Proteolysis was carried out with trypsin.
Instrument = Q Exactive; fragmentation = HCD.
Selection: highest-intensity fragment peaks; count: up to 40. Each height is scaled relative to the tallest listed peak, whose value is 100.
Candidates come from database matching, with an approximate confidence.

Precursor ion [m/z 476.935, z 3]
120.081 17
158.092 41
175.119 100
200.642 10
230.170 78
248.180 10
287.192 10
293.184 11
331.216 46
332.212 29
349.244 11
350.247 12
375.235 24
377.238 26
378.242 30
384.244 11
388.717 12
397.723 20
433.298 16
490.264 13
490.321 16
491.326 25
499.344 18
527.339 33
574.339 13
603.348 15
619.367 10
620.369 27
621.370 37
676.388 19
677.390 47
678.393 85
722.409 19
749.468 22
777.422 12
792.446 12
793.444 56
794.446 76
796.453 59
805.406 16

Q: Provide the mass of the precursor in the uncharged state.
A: With 1.00728 as the proton mass, (m/z − 1.00728) × 3 = 1427.783 Da.

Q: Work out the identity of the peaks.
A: 158.09 = y1-NH3 | 175.12 = y1 | 230.17 = intact tag | 331.22 = b1 | 375.24 = y3 | 490.26 = y4 | 499.34 = a3 | 527.34 = b3 | 603.35 = y5 | 805.41 = y7

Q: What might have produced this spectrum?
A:
- [TMT6plex]-TPVPSDIDISR [near certain]

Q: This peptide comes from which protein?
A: C-1-tetrahydrofolate synthase, cytoplasmic (MTHFD1, P11586), residues 314 to 324.

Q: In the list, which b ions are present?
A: b1 and b3.